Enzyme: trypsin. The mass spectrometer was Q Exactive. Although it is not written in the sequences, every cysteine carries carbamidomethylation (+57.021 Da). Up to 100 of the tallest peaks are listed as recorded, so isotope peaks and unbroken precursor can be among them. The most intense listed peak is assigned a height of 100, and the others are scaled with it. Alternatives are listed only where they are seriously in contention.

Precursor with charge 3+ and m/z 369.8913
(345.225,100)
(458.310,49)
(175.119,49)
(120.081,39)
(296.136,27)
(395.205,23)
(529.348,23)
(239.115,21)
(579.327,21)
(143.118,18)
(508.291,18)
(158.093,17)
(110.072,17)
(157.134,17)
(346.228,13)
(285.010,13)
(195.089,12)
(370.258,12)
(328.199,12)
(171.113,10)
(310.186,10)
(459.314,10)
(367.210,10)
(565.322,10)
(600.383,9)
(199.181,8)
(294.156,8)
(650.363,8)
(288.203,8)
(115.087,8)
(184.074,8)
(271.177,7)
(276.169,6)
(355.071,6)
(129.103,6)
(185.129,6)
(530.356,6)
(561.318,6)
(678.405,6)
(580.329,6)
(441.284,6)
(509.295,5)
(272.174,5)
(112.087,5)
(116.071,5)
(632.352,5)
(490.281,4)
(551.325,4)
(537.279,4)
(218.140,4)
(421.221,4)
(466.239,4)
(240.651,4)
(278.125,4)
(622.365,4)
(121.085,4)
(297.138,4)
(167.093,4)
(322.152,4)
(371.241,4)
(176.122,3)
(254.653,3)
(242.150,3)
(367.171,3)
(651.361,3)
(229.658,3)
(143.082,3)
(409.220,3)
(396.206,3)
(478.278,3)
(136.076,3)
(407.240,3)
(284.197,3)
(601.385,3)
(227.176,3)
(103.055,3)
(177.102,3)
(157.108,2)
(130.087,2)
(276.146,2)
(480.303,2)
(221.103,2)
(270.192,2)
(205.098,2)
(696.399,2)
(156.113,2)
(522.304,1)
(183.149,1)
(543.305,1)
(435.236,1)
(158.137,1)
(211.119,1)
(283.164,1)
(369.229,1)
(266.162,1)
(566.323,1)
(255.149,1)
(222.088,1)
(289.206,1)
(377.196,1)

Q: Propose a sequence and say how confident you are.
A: THGVLAALGLR
Match confidence: high, 99%
Other candidates: none found

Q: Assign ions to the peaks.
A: 175.119 (y1); 288.203 (y2); 345.225 (y3); 458.310 (y4); 229.658 (y4^2+); 529.348 (y5); 600.383 (y6); 239.115 (b2); 296.136 (b3); 395.205 (b4); 508.291 (b5); 579.327 (b6); 650.363 (b7); 157.108 (y1-18); 158.093 (y1-17); 270.192 (y2-18); 271.177 (y2-17); 328.199 (y3-17); 441.284 (y4-17); 221.103 (b2-18); 278.125 (b3-18); 377.196 (b4-18); 490.281 (b5-18); 561.318 (b6-18); 632.352 (b7-18); 211.119 (a2); 367.210 (a4); 622.365 (a7); 115.087 (int(AA-28)); 143.082 (int(AA)); 143.118 (int(LG-28)); 157.134 (int(LA-28)); 167.093 (int(HG-28)); 171.113 (int(LG)); 185.129 (int(LA)); 195.089 (int(HG)); 242.150 (int(ALG)); 284.197 (int(VLA)); 294.156 (int(HGV)); 407.240 (int(HGVL)); 110.072 (Imm-H); 112.087 (Imm-R-17); 158.137 (int(LA-28) M+1); 176.122 (y1 M+1); 289.206 (y2 M+1); 297.138 (b3 M+1); 346.228 (y3 M+1); 396.206 (b4 M+1); 459.314 (y4 M+1); 509.295 (b5 M+1); 530.356 (y5 M+1); 580.329 (b6 M+1); 601.385 (y6 M+1); 651.361 (b7 M+1)

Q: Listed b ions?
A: b2, b3, b4, b5, b6 and b7.

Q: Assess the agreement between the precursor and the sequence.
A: We calculate m/z 369.8926, so the error is -3.6 ppm.

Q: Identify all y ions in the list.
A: y1, y2, y3, y4, y5 and y6.